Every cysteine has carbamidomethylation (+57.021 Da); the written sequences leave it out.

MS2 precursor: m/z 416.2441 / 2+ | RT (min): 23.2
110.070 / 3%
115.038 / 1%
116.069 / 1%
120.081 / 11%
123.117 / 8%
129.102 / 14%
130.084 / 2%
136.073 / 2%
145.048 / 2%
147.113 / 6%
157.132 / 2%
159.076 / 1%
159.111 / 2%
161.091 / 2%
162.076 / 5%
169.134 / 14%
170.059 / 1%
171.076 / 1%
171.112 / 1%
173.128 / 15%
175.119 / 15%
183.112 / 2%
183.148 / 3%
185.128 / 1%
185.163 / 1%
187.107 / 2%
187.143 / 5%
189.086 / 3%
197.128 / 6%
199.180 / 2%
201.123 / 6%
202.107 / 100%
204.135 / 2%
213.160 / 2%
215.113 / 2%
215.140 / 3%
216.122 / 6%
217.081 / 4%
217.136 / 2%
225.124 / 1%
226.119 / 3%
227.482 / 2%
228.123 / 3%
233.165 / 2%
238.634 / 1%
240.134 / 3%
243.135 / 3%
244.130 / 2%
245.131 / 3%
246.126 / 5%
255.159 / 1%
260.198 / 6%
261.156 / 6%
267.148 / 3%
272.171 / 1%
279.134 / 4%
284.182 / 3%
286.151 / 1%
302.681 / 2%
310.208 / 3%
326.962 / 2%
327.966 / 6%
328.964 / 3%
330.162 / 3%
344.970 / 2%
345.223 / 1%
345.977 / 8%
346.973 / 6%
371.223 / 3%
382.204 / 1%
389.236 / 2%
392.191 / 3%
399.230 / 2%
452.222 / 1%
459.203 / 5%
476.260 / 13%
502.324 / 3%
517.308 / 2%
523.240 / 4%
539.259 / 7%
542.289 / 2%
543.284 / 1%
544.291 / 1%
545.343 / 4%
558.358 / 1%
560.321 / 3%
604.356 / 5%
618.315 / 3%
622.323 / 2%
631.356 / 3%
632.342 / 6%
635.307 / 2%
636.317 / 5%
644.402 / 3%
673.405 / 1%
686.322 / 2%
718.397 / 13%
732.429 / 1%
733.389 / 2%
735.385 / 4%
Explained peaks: y_1 147.113 | y_2 260.198 | y_3 389.236 | y_4 502.324 | y_5 631.356 | y_6 718.397 | b_2 201.123 | b_3 330.162 | y_1-18 129.102 | y_1-17 130.084 | y_3-18 371.223 | b_2-18 183.112 | a_2 173.128
Top hit: ISEIELK (90%)
Mass error: -1.5 ppm
Bonds covered: 6 of 6
Precursor neutral mass: 830.474 Da
Residues whose order the peaks leave open: none

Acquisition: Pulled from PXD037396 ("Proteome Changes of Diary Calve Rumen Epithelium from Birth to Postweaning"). Derived from Bos taurus. Conditions of this sample: strain: Holstein; material: rumen epithelium. Digested with trypsin. MS2 spectra: HCD, acquired on Q Exactive HF.